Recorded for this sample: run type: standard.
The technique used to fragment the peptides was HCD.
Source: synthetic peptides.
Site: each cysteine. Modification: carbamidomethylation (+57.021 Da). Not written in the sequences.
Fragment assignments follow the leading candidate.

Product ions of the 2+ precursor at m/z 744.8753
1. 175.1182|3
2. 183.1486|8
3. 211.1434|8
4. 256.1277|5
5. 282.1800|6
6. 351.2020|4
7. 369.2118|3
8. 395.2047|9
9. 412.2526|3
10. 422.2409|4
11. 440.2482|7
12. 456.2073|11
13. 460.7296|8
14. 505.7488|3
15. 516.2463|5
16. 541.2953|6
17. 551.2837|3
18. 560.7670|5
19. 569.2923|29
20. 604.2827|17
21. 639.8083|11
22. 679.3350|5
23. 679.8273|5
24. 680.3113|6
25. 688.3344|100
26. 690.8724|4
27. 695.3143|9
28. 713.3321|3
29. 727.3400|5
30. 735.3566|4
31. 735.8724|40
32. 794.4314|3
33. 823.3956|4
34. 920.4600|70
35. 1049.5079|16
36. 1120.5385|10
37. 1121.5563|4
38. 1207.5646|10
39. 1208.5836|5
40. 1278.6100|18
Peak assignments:
- y1+, 175.1182
- a2+, 183.1486
- b2+, 211.1434
- internal-PAS, 256.1277
- b3+, 282.1800
- b4-H2O+, 351.2020
- b4+, 369.2118
- y3+, 395.2047
- a5+, 412.2526
- b5-H2O+, 422.2409
- b5+, 440.2482
- internal-PASAE, 456.2073
- y8++, 460.7296
- y9-H2O++, 516.2463
- a6+, 541.2953
- b6-H2O+, 551.2837
- y10++, 560.7670
- b6+, 569.2923
- y11++, 604.2827
- y12++, 639.8083
- y13-H2O++, 679.3350
- y13-NH3++, 679.8273
- y13++, 688.3344
- y6+, 695.3143
- precursor-H2O++, 735.8724
- b8+, 794.4314
- y7+, 823.3956
- y8+, 920.4600
- y9+, 1049.5079
- y10+, 1120.5385
- y11+, 1207.5646
- y12+, 1278.6100
Candidates:
1. LPASAEPKGNEYGR - 99%
PTMs: none; Molecular formula: C64H101N19O22; Calculated monoisotopic mass: 1487.7369 Da; Precursor error: -0.5 ppm; Matched intensity: 93%; Residues the ladder does not order: G9-E11, Y12-G13